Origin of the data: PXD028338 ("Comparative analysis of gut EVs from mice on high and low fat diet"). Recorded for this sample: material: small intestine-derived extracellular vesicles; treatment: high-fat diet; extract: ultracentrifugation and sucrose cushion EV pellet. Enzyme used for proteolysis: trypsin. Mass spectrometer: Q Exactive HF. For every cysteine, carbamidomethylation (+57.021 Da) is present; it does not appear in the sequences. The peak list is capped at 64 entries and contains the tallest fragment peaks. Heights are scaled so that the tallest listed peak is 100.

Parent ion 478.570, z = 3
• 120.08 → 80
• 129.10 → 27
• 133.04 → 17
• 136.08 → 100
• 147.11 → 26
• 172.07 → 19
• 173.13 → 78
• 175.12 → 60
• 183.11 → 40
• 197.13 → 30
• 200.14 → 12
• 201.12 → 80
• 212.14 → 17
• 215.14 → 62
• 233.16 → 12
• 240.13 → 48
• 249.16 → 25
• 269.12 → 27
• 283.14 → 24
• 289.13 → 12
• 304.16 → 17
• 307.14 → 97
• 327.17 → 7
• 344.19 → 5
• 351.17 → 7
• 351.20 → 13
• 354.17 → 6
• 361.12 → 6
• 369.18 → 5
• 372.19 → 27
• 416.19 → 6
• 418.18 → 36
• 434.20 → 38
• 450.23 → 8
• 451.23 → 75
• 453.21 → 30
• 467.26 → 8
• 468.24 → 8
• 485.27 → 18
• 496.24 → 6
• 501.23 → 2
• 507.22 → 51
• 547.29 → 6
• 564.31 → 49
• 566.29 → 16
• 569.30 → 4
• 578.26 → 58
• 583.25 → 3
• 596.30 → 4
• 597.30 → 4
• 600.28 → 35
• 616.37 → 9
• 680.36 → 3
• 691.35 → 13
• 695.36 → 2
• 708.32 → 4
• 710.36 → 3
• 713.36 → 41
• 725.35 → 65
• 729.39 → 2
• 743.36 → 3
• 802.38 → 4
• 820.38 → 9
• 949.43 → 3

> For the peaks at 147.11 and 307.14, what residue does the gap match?
A residue mass of 160.03, that of cysteine (C) with carbamidomethylation, matches the observed gap of 160.03.

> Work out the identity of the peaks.
307.14	y2
201.12	b2
173.13	a2
725.35	b7-H2O
578.26	y5
507.22	y4
240.13	b3-H2O
183.11	b2-H2O
418.18	y3-H2O
129.10	y1-H2O
372.19	b4
147.11	y1
172.07	GN internal
485.27	b5
133.04	C(cam) immonium
691.35	y6
820.38	y7
468.24	b5-NH3
467.26	b5-H2O
361.12	AEC internal
344.19	a4
802.38	y7-H2O
596.30	b6-H2O
949.43	y8
743.36	b7

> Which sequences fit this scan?
1. TVGNIEELAAECK: 0.99

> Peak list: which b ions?
b2, b4, b5 and b7.